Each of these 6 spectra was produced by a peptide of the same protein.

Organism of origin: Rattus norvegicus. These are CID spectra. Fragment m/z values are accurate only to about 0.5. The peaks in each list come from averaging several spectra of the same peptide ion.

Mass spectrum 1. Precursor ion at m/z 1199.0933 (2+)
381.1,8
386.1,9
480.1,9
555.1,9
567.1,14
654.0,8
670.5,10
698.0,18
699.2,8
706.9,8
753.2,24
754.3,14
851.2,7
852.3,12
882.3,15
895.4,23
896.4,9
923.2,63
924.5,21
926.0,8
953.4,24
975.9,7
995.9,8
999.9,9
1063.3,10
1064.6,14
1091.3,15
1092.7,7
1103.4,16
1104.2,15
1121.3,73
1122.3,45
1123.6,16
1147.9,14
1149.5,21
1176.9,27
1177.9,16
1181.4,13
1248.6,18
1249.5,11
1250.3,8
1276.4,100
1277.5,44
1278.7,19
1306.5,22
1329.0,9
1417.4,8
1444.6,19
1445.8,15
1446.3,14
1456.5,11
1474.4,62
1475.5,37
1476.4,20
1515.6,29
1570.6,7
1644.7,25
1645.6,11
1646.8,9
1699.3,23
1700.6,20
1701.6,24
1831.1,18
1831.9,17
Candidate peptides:
1. TGARPGGTPGAPAGQPAAEGESVFSK (very high)
Identified fragments:
y3 381.1
y4 480.1
y5 567.1
y7 753.2
y8 882.3
y9 953.4
y11 1121.3
y13 1306.5
y13(2+) 654.0
y15 1474.4
b4 386.1
b8 698.0
b10 852.3
b11 923.2
b13 1091.3
b15 1276.4
b17 1444.6
b18 1515.6
b19 1644.7
b20 1701.6
b20(2+) 851.2
y11-H2O 1103.4
y15-H2O 1456.5
a11 895.4
y7 isotope 754.3
y11 isotope 1122.3
b15 isotope 1277.5
y15 isotope 1475.5
b19 isotope 1645.6

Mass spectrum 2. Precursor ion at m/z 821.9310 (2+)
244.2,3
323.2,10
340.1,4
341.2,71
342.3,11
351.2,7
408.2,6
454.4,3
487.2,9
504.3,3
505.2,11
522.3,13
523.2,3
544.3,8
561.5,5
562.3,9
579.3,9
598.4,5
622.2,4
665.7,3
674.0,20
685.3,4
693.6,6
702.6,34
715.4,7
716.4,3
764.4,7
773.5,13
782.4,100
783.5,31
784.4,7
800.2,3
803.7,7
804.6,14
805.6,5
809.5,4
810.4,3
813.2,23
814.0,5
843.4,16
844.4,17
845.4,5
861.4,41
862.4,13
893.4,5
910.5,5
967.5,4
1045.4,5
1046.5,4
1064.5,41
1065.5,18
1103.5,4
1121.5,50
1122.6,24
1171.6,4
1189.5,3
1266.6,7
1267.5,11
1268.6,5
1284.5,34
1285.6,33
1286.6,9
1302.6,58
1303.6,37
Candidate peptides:
1. Q(-17.03)KGPQGPGQPSGSLPPK (very high)
Identified fragments:
y2 244.2
y3 341.2
y4 454.4
y6 598.4
y7 685.3
y8 782.4
y9 910.5
y10 967.5
y11 1064.5
y12 1121.5
y12(2+) 561.5
y14(2+) 674.0
y15(2+) 702.6
b5 522.3
b6 579.3
b9 861.4
b11 1045.4
b13 1189.5
b14 1302.6
y3-H2O 323.2
y8-H2O 764.4
y9-NH3 893.4
y12-H2O 1103.5
b5-H2O 504.3
b5-NH3 505.2
b6-NH3 562.3
b8-H2O 715.4
b9-H2O 843.4
b9-NH3 844.4
b13-H2O 1171.6
b14-H2O 1284.5
precursor-H2O(2+) 813.2
y8 isotope 783.5
b9-NH3 isotope 845.4
b9 isotope 862.4
y11 isotope 1065.5
y12 isotope 1122.6
b14-H2O isotope 1285.6
b14 isotope 1303.6

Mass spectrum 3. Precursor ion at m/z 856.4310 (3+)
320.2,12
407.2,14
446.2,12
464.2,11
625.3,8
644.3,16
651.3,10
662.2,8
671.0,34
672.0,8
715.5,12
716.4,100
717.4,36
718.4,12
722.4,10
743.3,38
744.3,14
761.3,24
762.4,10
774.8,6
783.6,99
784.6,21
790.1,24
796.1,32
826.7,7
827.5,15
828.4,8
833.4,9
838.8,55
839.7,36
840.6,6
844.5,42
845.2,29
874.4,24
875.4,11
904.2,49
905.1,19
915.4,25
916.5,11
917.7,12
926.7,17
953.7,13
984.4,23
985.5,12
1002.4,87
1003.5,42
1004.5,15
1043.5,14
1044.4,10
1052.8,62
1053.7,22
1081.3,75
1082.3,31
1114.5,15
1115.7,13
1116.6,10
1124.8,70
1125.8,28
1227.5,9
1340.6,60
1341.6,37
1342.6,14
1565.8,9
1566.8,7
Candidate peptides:
1. Q(-17.03)AHSGPTVLQPKPEAQAQPQMQGR (very high)
Identified fragments:
y6 716.4
y7 844.5
y8 915.4
y9 1043.5
y10 1114.5
y12 1340.6
y12(2+) 671.0
y14 1565.8
y14(2+) 783.6
y16(2+) 904.2
y17(2+) 953.7
y19(2+) 1052.8
y20(2+) 1081.3
y21(2+) 1124.8
y22(3+) 796.1
b3 320.2
b4 407.2
b5 464.2
b7 662.2
b8 761.3
b9 874.4
b10 1002.4
b12 1227.5
b16(2+) 826.7
b18(2+) 926.7
b5-H2O 446.2
b8-H2O 743.3
b10-H2O 984.4
b7-H2O or b19-H2O(3+) 644.3
y6 isotope 717.4
b8 isotope 762.4
b9 isotope 875.4
y8 isotope 916.5
b10-H2O isotope 985.5
b10 isotope 1003.5
y9 isotope 1044.4
y10 isotope 1115.7
y12 isotope 1341.6
y14 isotope 1566.8

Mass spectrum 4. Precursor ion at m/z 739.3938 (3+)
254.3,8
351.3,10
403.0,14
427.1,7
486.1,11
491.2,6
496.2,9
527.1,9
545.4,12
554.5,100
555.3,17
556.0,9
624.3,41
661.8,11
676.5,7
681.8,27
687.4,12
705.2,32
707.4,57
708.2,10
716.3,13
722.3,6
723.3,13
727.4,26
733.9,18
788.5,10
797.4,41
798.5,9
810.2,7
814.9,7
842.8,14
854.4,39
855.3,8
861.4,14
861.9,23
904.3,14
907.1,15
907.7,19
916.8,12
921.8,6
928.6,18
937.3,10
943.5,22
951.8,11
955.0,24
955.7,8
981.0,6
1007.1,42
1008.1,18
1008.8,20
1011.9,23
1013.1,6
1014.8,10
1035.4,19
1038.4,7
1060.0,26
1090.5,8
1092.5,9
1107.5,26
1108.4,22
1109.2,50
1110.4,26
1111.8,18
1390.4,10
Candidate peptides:
1. PPLSTKPSTAEPRPPAGEAQGK (very high)
Identified fragments:
y4 403.0
y9 854.4
y11 1107.5
y11(2+) 554.5
y14(2+) 705.2
y16(2+) 797.4
y17(2+) 861.4
y19(2+) 955.0
y20(2+) 1011.9
y21(2+) 1060.0
y21(3+) 707.4
b5 496.2
b6 624.3
b10(2+) 491.2
b13(2+) 681.8
b16(2+) 814.9
b17(2+) 842.8
b18(2+) 907.7
b20(2+) 1007.1
b21(2+) 1035.4
y11-NH3 1090.5
y11-H2O(2+) 545.4
y9 isotope 855.3
y11 isotope 1108.4

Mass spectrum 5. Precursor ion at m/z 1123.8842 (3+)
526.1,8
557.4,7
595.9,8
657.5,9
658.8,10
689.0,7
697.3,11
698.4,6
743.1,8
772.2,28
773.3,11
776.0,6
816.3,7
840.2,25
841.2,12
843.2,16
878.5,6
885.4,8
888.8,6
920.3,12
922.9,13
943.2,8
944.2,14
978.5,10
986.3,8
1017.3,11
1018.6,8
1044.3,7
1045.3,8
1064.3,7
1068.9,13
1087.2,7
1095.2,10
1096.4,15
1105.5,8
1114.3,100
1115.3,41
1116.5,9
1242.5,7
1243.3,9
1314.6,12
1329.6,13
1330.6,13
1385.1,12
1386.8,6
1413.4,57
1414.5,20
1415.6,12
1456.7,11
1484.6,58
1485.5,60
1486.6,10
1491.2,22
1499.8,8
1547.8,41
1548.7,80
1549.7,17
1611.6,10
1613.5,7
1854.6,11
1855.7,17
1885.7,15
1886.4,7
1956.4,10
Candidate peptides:
1. VGSSMRPSLEAQAVAPSGEWSKPPSGSAVEDQK (very high)
Identified fragments:
y6 689.0
y9 920.3
y10 1017.3
y11 1114.3
y12 1242.5
y13 1329.6
y18 1885.7
y18(2+) 943.2
b10 1044.3
b12 1243.3
b13 1314.6
b14 1413.4
b15 1484.6
b15(2+) 743.1
b19 1854.6
b30(2+) 1491.2
b31(2+) 1548.7
y8-NH3 816.3
y11-H2O 1096.4
b7-H2O 697.3
a15 1456.7
y13 isotope 1330.6
b14 isotope 1414.5
b15 isotope 1485.5

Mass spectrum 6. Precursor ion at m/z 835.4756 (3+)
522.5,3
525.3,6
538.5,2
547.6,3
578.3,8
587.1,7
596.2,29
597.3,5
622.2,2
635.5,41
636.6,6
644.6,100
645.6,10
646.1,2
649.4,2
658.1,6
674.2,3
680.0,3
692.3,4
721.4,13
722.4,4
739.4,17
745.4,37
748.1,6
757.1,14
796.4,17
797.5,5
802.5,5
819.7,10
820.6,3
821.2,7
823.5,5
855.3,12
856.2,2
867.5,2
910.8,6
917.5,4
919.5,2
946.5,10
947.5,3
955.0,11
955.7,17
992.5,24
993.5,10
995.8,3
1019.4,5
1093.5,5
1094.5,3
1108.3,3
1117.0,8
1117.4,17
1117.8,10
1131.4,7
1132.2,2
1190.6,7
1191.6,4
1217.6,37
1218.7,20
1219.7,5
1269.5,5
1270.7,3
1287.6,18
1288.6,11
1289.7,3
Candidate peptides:
1. TGIPVKAEPVPKPPPETAVPPGTPK (very high)
Identified fragments:
y9 867.5
y11 1093.5
y12 1190.6
y13 1287.6
y13(2+) 644.6
y15(2+) 757.1
y17(2+) 855.3
y18(2+) 919.5
y22(2+) 1117.4
y22(3+) 745.4
b8 796.4
b10 992.5
b12 1217.6
b16(2+) 819.7
y13-H2O(2+) 635.5
y19(2+) or b19(2+) 955.0
b8 isotope 797.5
b10 isotope 993.5
y11 isotope 1094.5
y12 isotope 1191.6
b12 isotope 1218.7
y13 isotope 1288.6

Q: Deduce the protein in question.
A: Protein bassoon (Bsn, O88778).